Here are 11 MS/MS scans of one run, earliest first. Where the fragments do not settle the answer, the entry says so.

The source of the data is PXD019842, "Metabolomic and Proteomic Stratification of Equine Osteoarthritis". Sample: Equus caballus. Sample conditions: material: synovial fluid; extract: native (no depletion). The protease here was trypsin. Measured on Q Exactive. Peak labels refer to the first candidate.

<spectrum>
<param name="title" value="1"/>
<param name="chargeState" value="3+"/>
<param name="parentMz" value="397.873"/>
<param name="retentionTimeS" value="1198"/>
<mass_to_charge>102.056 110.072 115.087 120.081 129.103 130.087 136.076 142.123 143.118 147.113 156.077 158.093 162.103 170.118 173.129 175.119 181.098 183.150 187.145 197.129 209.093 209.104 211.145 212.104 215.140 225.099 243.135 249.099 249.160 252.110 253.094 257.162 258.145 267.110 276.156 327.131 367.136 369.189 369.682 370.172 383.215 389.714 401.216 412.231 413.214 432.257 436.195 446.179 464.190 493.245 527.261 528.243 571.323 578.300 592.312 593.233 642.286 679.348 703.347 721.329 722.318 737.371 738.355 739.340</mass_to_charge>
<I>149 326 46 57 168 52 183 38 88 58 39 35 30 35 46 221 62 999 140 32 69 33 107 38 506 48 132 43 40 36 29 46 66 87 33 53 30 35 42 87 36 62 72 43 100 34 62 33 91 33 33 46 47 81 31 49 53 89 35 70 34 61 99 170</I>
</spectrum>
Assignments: y1 = 147.113, y3 = 412.231, y4 = 527.261, y5 = 642.286, y6 = 739.340, y6^2+ = 370.172, b2 = 243.135, y1-H2O = 129.103, y1-NH3 = 130.087, y2-H2O = 257.162, y2-NH3 = 258.145, y6-H2O = 721.329, y6-NH3 = 722.318, a2 = 215.140, internal-PDN[+0.9840]HQ = 593.233, imm. E = 102.056, imm. H = 110.072
Proposed peptides: {"IEPIPDN[+0.9840]HQK": "55%", "IEPIPDNHQ[+0.9840]K": "45%"}
The fragments leave the site open.
Neutral mass: 1190.597 Da

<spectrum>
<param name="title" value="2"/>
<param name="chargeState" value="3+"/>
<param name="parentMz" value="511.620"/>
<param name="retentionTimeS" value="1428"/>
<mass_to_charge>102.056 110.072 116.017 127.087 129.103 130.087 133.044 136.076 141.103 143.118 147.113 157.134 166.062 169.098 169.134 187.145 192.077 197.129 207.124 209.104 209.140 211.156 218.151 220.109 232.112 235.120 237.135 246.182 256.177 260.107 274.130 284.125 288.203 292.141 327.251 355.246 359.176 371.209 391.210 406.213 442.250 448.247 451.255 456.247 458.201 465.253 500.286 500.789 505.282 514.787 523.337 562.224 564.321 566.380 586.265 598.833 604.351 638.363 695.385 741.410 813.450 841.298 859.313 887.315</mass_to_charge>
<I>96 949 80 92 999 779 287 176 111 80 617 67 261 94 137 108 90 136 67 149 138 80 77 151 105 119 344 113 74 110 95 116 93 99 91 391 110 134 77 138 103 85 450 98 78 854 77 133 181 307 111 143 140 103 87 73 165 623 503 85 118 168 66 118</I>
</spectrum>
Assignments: y1 = 147.113, y2 = 246.182, y3 = 406.213, y4 = 505.282, y5 = 604.351, y6 = 741.410, y6^2+ = 371.209, y8^2+ = 448.247, b2 = 256.177, b3 = 355.246, b5 = 523.337, b6 = 638.363, b7 = 695.385, b9^2+ = 465.253, b10^2+ = 514.787, b11^2+ = 564.321, y1-H2O = 129.103, y1-NH3 = 130.087, b9-H2O^2+ = 456.247, a3 = 327.251, internal-PA-CO = 141.103, internal-PA = 169.098, internal-VP-CO = 169.134, internal-VP = 197.129, internal-PH-CO = 207.124, internal-HV-CO = 209.140, internal-VC[+57.0215]-CO = 232.112, internal-PH = 235.120, internal-HV = 237.135, internal-VC[+57.0215] = 260.107, internal-PAD = 284.125, internal-GPH = 292.141, internal-VVC[+57.0215] = 359.176, internal-GPHV = 391.210, imm. H = 110.072, imm. C(cam) = 133.044
Proposed peptides: {"RVVPADGPHVVC[+57.0215]VK": "75%"}
Neutral mass: 1531.838 Da

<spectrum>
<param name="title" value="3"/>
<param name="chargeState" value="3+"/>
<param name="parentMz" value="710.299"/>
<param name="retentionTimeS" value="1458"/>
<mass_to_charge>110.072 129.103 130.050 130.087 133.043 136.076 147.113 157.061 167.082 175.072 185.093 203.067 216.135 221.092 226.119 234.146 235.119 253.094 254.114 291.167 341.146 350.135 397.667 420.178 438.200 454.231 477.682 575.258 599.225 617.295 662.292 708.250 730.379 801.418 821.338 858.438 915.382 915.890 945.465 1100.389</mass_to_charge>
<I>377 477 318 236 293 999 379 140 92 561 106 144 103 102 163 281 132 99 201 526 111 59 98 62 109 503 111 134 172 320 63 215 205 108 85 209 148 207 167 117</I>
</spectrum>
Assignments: y1 = 147.113, y2 = 234.146, y3 = 291.167, y4 = 454.231, y5 = 617.295, y6 = 730.379, y7 = 801.418, y8 = 858.438, y9 = 945.465, y16^2+ = 915.382, b2 = 203.067, y1-H2O = 129.103, y1-NH3 = 130.087, y2-H2O = 216.135, a2 = 175.072, internal-SP-H2O = 167.082, internal-SP = 185.093, internal-YG = 221.092, internal-PQ = 226.119, internal-DH = 253.094, internal-PQD = 341.146, internal-PPQD = 438.200, internal-PPQDH = 575.258, internal-PPQDHS = 662.292, imm. H = 110.072, imm. C(cam) = 133.043, imm. Y = 136.076, y16^2+ isotope = 915.890
Proposed peptides: {"DSPPQDHSC[+57.0215]C[+57.0215]SGALYYGSK": "99%"}
PTMs: carbamidomethylation on C9 and carbamidomethylation on C10
Neutral mass: 2127.875 Da
Cleavage: one end was not made by the enzyme

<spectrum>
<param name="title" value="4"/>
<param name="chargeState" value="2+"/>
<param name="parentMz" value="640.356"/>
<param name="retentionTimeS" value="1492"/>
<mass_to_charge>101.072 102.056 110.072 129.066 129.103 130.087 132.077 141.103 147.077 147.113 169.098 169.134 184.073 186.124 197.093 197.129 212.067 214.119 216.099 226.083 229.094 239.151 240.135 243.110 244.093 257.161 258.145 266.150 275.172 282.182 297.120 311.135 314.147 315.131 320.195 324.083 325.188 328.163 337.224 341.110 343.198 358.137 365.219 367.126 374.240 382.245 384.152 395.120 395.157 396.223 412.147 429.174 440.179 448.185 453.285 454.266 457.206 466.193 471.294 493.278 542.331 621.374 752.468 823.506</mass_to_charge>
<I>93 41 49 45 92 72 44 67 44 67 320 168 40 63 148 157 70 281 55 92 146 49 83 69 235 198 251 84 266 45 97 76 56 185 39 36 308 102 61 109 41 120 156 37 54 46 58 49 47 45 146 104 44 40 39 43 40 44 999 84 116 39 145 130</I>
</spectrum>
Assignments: y1 = 147.113, y2 = 275.172, y3 = 374.240, y4 = 471.294, y5 = 542.331, y6^2+ = 320.195, y7 = 752.468, y8 = 823.506, b2 = 214.119, b3 = 328.163, b4 = 457.206, y1-H2O = 129.103, y1-NH3 = 130.087, y2-H2O = 257.161, y2-NH3 = 258.145, y4-H2O = 453.285, y4-NH3 = 454.266, b2-NH3 = 197.093, b3-NH3 = 311.135, b4-NH3 = 440.179, a2 = 186.124, internal-PA-CO = 141.103, internal-PA = 169.098, internal-PV-CO = 169.134, internal-PV = 197.129, internal-NQ[+0.9840]-CO = 216.099, internal-NN = 229.094, internal-NQ[+0.9840] = 244.093, internal-PAP = 266.150, internal-ALP = 282.182, internal-NQ[+0.9840]A = 315.131, internal-PVQ = 325.188, internal-NNQ[+0.9840] = 358.137, internal-PAPV = 365.219, internal-APVQ = 396.223, internal-NNQ[+0.9840]A = 429.174, internal-PAPVQ = 493.278, imm. Q = 101.072
Proposed peptides: {"VNNQ[+0.9840]ALPAPVQK": "98%"}
PTMs: deamidation on Q4
Neutral mass: 1278.697 Da

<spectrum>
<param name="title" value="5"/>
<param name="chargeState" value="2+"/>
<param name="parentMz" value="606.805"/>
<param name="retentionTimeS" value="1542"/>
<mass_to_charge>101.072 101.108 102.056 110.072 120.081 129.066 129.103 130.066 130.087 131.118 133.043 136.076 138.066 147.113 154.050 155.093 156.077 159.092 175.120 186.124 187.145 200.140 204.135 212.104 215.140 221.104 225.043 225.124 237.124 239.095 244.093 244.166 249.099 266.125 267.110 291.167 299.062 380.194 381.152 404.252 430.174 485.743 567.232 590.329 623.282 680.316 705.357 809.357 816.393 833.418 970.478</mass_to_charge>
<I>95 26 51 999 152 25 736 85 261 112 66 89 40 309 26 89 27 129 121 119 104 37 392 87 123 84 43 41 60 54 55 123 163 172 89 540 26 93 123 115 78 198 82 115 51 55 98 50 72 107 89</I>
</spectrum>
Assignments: y1 = 147.113, y2 = 204.135, y3 = 291.167, y4 = 404.252, y5 = 590.329, y6 = 705.357, y7 = 833.418, y8 = 970.478, y8^2+ = 485.743, b3 = 380.194, b5 = 623.282, b6 = 809.357, y1-H2O = 129.103, y1-NH3 = 130.087, y2-H2O = 186.124, y7-NH3 = 816.393, b2-H2O = 225.124, a2 = 215.140, internal-QD = 244.093, internal-HQ = 266.125, internal-Q[+0.9840]H = 267.110, internal-HQD = 381.152, internal-QDW = 430.174, internal-HQDW = 567.232, imm. Q = 101.072, imm. K = 101.108, imm. H = 110.072, imm. W = 159.092
Proposed peptides: {"IQ[+0.9840]HQDWLSGK": "98%"}
PTMs: deamidation on Q2
Neutral mass: 1211.595 Da

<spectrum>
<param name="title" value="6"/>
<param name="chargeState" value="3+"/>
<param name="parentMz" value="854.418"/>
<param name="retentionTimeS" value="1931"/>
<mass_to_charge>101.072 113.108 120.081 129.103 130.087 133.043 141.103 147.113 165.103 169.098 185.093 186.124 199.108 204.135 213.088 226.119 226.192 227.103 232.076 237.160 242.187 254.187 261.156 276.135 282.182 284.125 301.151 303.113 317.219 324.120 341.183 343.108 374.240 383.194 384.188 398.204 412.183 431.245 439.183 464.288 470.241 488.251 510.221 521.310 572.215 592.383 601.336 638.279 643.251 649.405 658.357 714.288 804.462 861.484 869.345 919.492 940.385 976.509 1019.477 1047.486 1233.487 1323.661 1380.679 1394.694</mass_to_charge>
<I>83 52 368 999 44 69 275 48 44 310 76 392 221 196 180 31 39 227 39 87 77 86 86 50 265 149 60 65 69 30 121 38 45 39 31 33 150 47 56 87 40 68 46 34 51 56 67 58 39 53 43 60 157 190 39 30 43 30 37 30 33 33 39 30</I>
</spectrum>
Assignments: y1 = 147.113, y2 = 204.135, y3 = 317.219, y4 = 464.288, y5 = 649.405, y7 = 861.484, y7^2+ = 431.245, y8 = 976.509, y11 = 1380.679, y18^2+ = 1047.486, b2 = 242.187, y1-H2O = 129.103, y1-NH3 = 130.087, y2-H2O = 186.124, imm. Q = 101.072, imm. F = 120.081, imm. C(cam) = 133.043
Proposed peptides: {"LKPEPDAQC[+57.0215]AAFQEDPDK[+57.0215]FLGK": "20%", "LKPEPDAQC[+57.0215]AAFQEDPD[+57.0215]KFLGK": "10%", "LKPEPD[+57.0215]AQC[+57.0215]AAFQEDPDKFLGK": "5%"}
The fragments leave the site open.
Neutral mass: 2560.232 Da

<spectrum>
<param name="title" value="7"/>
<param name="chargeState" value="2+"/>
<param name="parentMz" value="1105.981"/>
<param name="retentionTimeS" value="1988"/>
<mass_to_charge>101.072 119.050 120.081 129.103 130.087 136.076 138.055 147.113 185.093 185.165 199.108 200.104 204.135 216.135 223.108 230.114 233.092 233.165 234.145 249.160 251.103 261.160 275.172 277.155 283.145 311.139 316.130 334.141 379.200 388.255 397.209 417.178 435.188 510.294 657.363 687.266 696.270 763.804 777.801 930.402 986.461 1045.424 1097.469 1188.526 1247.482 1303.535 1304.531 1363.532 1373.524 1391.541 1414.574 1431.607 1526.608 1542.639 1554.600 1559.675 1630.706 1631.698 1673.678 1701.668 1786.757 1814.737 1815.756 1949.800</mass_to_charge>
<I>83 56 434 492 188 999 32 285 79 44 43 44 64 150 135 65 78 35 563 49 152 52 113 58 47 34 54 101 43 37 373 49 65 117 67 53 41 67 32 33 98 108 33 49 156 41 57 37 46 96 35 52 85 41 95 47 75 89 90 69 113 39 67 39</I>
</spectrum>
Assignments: y1 = 147.113, y2 = 234.145, y3 = 397.209, y4 = 510.294, y5 = 657.363, y12 = 1431.607, y13 = 1559.675, y14 = 1630.706, y16^2+ = 930.402, b2 = 251.103, b9 = 1045.424, b11 = 1247.482, b13 = 1391.541, b14 = 1554.600, b15 = 1701.668, b16 = 1814.737, y1-H2O = 129.103, y1-NH3 = 130.087, y2-H2O = 216.135, y3-H2O = 379.200, y12-NH3 = 1414.574, y13-NH3 = 1542.639, b2-H2O = 233.092, b3-H2O = 334.141, b4-H2O = 435.188, b13-H2O = 1373.524, a2 = 223.108, a13 = 1363.532, a14 = 1526.608, a15 = 1673.678, a16 = 1786.757, prec-NH3^2+ = 1097.469, internal-QA = 200.104, internal-TQ = 230.114, internal-FL-CO = 233.165, internal-LY-CO = 249.160, internal-FL = 261.160, internal-LY = 277.155, internal-YF-CO = 283.145, internal-YF = 311.139, imm. Q = 101.072, imm. F = 120.081, imm. Y = 136.076, y14 isotope = 1631.698
Proposed peptides: {"YSTTQAQQDSDGSYFLYSK and a sodium ion in place of a proton (+21.982 Da), position not fixed by the fragments": "90%"}
Neutral mass: 2209.947 Da

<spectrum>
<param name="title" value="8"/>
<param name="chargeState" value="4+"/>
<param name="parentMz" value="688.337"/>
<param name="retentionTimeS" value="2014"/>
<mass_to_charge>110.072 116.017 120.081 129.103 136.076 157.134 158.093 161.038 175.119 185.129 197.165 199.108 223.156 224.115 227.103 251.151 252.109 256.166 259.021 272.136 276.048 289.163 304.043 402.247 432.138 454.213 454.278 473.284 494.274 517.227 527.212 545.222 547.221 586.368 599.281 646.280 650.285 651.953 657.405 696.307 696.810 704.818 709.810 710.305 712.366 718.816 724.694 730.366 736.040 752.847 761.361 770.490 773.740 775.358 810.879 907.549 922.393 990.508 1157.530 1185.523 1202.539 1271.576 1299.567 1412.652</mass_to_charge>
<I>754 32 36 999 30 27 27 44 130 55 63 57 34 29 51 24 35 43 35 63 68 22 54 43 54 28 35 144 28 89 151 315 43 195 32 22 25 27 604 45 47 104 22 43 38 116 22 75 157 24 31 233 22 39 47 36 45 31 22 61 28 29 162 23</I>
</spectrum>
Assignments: none
Proposed peptides: no peptide assigned
Neutral mass: 2749.319 Da

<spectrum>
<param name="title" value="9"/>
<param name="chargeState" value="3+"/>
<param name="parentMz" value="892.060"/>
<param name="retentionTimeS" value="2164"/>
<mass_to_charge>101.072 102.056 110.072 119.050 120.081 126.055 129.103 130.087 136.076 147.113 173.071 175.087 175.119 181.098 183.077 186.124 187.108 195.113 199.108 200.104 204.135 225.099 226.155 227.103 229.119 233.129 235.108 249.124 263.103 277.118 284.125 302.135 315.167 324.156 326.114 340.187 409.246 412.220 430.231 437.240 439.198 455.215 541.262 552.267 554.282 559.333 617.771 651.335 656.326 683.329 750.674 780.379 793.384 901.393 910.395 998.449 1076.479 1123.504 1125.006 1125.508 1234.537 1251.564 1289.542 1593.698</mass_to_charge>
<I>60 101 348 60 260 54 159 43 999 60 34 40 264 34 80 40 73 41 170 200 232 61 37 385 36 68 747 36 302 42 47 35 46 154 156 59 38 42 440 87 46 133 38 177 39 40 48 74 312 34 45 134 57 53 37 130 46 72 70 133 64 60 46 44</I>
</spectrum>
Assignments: none
Proposed peptides: no confident match
Neutral mass: 2673.158 Da

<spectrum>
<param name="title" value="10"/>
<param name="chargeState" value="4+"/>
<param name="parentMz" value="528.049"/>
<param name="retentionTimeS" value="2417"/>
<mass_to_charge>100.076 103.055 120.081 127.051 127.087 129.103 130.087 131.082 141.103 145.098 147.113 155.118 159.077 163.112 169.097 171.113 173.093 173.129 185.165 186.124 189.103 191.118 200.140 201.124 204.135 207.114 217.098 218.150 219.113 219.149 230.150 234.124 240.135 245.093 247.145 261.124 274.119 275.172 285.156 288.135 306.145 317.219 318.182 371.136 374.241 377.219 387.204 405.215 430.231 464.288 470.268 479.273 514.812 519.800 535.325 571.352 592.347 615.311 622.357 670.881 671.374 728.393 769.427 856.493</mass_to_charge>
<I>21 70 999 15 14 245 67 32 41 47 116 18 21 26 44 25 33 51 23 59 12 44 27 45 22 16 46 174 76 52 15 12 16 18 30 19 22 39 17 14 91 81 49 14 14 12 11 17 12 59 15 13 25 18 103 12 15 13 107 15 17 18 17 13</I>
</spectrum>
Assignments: y1 = 147.113, y2 = 218.150, y3 = 317.219, y4 = 464.288, y5 = 535.325, y6 = 622.357, y7 = 769.427, b5 = 615.311, b6 = 728.393, b7 = 856.493, b8^2+ = 479.273, b12^2+ = 670.881, y1-H2O = 129.103, y1-NH3 = 130.087, y2-H2O = 200.140, y2-NH3 = 201.124, b8-H2O^2+ = 470.268, b9-H2O^2+ = 519.800, internal-SA-CO = 131.082, internal-SA = 159.077, internal-LG = 171.113, internal-AF-CO = 191.118, internal-AF = 219.113, internal-FV-CO = 219.149, internal-TK = 230.150, internal-FV = 247.145, internal-LGN = 285.156, internal-FSA-H2O = 288.135, internal-FSA = 306.145, internal-AFV = 318.182, internal-SAFV = 405.215, imm. F = 120.081
Proposed peptides: {"[+57.0215]-ATKEQLKTVLGNFSAFVAK": "35%", "ATK[+57.0215]EQLKTVLGNFSAFVAK": "15%", "ATKEQLK[+57.0215]TVLGNFSAFVAK": "15%", "ATKE[+57.0215]QLKTVLGNFSAFVAK": "10%"}
The fragments leave the site open.
Neutral mass: 2108.167 Da

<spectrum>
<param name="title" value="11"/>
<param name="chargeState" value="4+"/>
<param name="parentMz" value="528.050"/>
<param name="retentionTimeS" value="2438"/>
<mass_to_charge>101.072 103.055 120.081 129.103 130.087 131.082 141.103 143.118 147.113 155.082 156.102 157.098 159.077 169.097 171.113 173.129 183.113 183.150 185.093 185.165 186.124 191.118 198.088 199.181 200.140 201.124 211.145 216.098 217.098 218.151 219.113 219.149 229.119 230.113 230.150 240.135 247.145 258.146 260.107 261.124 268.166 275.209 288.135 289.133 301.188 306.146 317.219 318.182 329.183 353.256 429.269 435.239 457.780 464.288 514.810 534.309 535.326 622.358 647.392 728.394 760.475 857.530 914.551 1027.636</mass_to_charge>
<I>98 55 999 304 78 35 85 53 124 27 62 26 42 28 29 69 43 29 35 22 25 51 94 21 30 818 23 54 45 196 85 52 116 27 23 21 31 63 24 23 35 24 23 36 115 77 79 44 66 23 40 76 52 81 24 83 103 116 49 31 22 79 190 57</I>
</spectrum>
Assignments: y1 = 147.113, y2 = 218.151, y3 = 317.219, y4 = 464.288, y5 = 535.326, y5^2+ = 268.166, y6 = 622.358, b2 = 230.113, b6 = 728.394, y1-H2O = 129.103, y1-NH3 = 130.087, y2-H2O = 200.140, y2-NH3 = 201.124, a1 = 101.072, internal-SA-CO = 131.082, internal-LG-CO = 143.118, internal-SA = 159.077, internal-LG = 171.113, internal-AF-CO = 191.118, internal-AF = 219.113, internal-FV-CO = 219.149, internal-TK = 230.150, internal-KE-H2O = 240.135, internal-FV = 247.145, internal-KE = 258.146, internal-FSA-H2O = 288.135, internal-FSA = 306.146, internal-AFV = 318.182, imm. F = 120.081
Proposed peptides: {"[+57.0215]-ATKEQLKTVLGNFSAFVAK": "35%"}
Neutral mass: 2108.171 Da